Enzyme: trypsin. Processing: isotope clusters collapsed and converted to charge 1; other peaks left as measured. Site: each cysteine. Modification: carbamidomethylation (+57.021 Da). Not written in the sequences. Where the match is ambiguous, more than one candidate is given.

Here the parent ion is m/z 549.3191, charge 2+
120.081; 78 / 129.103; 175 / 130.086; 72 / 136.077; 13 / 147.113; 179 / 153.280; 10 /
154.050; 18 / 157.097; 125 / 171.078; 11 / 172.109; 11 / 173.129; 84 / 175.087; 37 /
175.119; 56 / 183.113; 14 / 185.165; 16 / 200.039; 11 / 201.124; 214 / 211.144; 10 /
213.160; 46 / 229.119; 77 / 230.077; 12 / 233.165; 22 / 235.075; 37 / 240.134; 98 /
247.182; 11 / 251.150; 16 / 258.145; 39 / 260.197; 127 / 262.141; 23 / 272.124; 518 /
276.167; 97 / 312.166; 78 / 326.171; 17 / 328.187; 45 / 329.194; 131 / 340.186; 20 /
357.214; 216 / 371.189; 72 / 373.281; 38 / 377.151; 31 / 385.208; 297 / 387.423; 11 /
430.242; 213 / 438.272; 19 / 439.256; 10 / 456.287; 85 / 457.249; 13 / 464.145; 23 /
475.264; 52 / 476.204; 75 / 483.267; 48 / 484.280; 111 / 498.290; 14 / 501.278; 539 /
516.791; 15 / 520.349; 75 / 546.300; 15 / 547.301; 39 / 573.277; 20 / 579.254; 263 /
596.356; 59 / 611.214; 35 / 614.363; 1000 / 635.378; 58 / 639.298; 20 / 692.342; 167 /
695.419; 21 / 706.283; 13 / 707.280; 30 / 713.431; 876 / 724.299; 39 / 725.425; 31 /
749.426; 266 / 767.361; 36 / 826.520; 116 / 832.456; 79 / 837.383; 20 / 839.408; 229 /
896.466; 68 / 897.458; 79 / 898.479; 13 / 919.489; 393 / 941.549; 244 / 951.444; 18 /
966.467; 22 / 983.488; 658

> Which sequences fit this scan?
GVDIVIATPGR
Est. probability: 99%
Other contenders: none close

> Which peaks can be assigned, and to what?
175.12,y1+
329.19,y3+
430.24,y4+
501.28,y5+
614.36,y6+
713.43,y7+
826.52,y8+
941.55,y9+
157.10,b2+
272.12,b3+
385.21,b4+
484.28,b5+
312.17,y3-NH3+
483.27,y5-H2O+
596.36,y6-H2O+
695.42,y7-H2O+
129.10,a2+
357.21,a4+
185.17,int(IV-CO)
201.12,int(DI-CO)
213.16,int(IV)
229.12,int(DI)
328.19,int(VDI)